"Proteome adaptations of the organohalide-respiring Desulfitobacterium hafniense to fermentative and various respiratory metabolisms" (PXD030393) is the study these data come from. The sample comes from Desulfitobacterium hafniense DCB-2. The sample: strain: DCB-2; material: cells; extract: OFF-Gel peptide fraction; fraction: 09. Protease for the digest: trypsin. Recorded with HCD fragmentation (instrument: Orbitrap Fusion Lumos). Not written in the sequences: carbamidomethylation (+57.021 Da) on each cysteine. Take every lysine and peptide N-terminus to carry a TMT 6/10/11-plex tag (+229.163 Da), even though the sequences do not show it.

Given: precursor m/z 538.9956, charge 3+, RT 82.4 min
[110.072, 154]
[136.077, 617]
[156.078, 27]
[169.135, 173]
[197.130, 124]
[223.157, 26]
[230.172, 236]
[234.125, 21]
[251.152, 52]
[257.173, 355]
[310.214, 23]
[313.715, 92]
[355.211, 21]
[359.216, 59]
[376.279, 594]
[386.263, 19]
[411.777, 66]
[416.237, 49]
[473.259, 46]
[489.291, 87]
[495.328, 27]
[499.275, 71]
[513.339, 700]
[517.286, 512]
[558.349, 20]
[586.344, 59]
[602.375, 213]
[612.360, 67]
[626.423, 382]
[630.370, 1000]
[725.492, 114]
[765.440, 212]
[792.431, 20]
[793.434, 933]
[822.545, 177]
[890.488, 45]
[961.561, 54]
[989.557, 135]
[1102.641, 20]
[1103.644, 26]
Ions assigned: y1+ at 376.279; y2+ at 513.339; y2++ at 257.173; y3+ at 626.423; y3++ at 313.715; y4+ at 725.492; y5+ at 822.545; y5++ at 411.777; b1+ at 359.216; b2+ at 416.237; b3+ at 517.286; b4+ at 630.370; b5+ at 793.434; b6+ at 890.488; b7+ at 989.557; b8+ at 1102.641; y2-H2O+ at 495.328; b3-H2O+ at 499.275; b4-H2O+ at 612.360; a3+ at 489.291; a4+ at 602.375; a5+ at 765.440; a7+ at 961.561; int(PV-CO) at 169.135; int(PV) at 197.130; int(LH-CO) at 223.157; int(LH) at 251.152; int(PVL) at 310.214; Imm-H at 110.072; Imm-Y at 136.077; cleaved tag at 230.172; b8+ isotope at 1103.644
What it could be:
1. EGTLYPVLHK	near certain
Mods: only the fixed ones | Theoretical neutral mass: 1613.9547 Da | Error: +6.4 ppm | Matched intensity: 97% | Taxon: Desulfitobacterium hafniense | Neutral mass: 1613.965 Da